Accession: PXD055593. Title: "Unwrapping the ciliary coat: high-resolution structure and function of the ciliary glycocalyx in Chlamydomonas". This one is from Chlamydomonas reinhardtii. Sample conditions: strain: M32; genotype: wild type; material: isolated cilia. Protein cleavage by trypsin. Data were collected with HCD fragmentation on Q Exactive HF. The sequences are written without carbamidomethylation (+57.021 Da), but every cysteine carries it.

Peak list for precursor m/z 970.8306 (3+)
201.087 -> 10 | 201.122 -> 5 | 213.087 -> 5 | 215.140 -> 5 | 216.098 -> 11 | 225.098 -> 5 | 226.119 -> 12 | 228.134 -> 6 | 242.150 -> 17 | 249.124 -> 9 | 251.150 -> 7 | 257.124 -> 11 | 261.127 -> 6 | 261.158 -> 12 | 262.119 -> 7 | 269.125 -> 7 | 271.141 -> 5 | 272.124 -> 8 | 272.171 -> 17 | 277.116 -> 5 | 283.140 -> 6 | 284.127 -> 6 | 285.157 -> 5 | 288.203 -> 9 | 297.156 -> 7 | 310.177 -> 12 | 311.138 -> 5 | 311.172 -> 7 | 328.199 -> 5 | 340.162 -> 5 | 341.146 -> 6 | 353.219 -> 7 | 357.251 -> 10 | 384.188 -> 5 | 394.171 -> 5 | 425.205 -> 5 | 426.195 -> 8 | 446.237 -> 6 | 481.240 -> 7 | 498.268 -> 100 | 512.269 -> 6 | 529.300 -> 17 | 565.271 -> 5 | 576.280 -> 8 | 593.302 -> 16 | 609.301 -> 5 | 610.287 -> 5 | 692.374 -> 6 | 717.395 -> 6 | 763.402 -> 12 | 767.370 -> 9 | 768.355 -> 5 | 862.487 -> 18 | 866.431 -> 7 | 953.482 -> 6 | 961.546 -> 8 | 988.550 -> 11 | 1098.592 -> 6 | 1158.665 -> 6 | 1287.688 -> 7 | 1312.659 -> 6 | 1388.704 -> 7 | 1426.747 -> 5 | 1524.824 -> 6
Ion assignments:
a2	249.12
b2	277.12
y5(2+)	297.16
y5-NH3	576.28
y5	593.30
y6	692.37
y7	763.40
y8	862.49
y9	961.55
y10	1098.59
y13	1426.75
Possible identities:
#1 FEDDKGALHLFNPVNDHVVAVPYTGR	90%
Modified residues: none; Chemical formula: C132H196N36O39; Precursor neutral mass: 2909.470 Da; Cleavage: one end was not made by the enzyme; Residues whose order the peaks leave open: F1-E2, D3-P13, V14-D16, P22-R26